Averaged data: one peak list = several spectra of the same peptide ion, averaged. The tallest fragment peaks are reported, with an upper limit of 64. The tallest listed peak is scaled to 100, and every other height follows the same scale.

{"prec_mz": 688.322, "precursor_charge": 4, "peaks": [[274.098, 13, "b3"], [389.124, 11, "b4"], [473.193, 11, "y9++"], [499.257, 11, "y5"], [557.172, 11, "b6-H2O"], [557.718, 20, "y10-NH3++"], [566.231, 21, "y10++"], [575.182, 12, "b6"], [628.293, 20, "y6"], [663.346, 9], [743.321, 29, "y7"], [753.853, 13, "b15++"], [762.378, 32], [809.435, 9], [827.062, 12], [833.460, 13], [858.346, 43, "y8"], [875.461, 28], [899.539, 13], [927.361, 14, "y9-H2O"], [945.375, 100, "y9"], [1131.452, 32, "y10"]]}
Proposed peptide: SGEDGEVNANHLLLGIWSDDESAGHK
Estimated probability: 90%
Chemical formula: C116H176N34O44 | Bond coverage: 10 of 25 | Residues whose order the peaks leave open: S1-E3, G5-E6, V7-G15, S22-K26

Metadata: Material from Zea mays was analysed. The spectra were recorded with CID fragmentation.